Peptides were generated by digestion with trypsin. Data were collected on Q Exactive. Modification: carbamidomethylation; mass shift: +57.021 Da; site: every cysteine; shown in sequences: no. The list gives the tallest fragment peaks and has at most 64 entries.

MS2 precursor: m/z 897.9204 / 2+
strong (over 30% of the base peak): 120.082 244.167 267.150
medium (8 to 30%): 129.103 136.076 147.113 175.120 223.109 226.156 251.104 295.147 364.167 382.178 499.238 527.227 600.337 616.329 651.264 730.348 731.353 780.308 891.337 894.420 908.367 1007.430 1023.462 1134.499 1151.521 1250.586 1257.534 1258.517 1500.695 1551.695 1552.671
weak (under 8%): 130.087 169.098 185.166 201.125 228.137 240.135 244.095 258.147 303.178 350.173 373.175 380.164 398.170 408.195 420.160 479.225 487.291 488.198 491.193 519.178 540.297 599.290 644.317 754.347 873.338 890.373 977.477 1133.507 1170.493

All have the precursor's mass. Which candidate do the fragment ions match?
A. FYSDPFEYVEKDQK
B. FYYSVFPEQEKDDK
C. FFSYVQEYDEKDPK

Option: C; peptide: FFSYVQEYDEKDPK.

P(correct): 0.99
Ions assigned:
120.082 imm(F)
129.103 y_1-H2O
130.087 y_1-NH3
136.076 imm(Y)
147.113 y_1
223.109 internal-SY-CO
226.156 y_2-H2O
240.135 internal-EK-H2O
244.167 y_2
251.104 internal-SY
258.147 internal-EK
267.150 a_2
295.147 b_2
350.173 internal-SYV
364.167 b_3-H2O
373.175 internal-DEK
380.164 internal-FSY-H2O
382.178 b_3
398.170 internal-FSY
487.291 y_4
488.198 internal-DEKD
527.227 b_4-H2O
616.329 y_5
644.317 b_5
731.353 y_6
754.347 b_6-H2O
894.420 y_7
1023.462 y_8
1133.507 y_9-H2O
1134.499 y_9-NH3
1151.521 y_9
1250.586 y_10
1500.695 y_12